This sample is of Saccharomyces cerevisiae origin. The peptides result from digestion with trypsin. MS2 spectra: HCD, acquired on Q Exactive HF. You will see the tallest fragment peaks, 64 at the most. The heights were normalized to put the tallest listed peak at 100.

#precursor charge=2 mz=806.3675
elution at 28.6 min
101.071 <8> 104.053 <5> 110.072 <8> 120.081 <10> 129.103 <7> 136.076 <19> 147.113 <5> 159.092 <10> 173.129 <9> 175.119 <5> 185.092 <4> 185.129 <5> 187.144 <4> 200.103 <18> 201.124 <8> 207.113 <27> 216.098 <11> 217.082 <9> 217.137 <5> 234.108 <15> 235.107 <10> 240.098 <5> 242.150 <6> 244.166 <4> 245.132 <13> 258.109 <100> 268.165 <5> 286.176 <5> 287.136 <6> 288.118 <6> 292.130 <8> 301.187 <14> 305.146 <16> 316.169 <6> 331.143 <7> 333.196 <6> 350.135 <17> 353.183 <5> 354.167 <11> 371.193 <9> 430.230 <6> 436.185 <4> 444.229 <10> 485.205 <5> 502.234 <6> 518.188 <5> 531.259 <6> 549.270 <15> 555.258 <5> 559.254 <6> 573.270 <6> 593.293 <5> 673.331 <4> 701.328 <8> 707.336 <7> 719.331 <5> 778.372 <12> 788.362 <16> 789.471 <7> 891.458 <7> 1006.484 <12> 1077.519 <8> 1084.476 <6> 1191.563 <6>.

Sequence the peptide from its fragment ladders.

A precursor at m/z 806.3675 with charge 2+ means a neutral mass of 1610.720 Da.

With water plus a proton (19.018) as the starting point, the y ladder from the C-terminus reads:
y1 147.113: +128.095 = K
y2 244.166: +97.053 = P
y3 301.187: +57.021 = G
y4 430.230: +129.043 = E
y5 593.293: +163.063 = Y
y6 707.336: +114.043 = N
y7 778.372: +71.036 = A
y8 891.458: +113.086 = L/I
y9 1006.484: +115.026 = D
y10 1077.519: +71.035 = A
y11 1191.563: +114.044 = N
Interval from the last y ion to the full peptide (MH+): 420.16 = a gap, left open

b ions: N-terminus first, starting mass one proton (1.007):
b2 235.107: +234.100 = a gap (could be A + Y, or F + S, or H + P, in either order)
b3 350.135: +115.028 = D

From b 350.135, y 1191.563 and the neutral mass: 71.04 = A

Combined: [234.100]DANADLANYEGPK. These steps give only the mass of each gap. Leu and Ile weigh the same, so both are written L.

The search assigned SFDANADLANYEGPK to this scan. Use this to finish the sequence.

SF weighs 234.100, for the gap of 234.100.
The whole peptide comes to 1610.721 Da, against 1610.720 measured.

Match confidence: 99%
Matched peaks: 207.113 [a2]; 136.076 [immonium Y]; 350.135 [b3]; 301.187 [y3]; 1006.484 [y9]; 778.372 [y7]; 235.107 [b2]; 120.081 [immonium F]; 371.193 [internal-ADLA]; 1077.519 [y10]; 891.458 [y8]; 129.103 [y1-H2O]; 707.336 [y6]; 1191.563 [y11]; 430.230 [y4]; 147.113 [y1]; 593.293 [y5]; 518.188 [b5-NH3]; 244.166 [y2]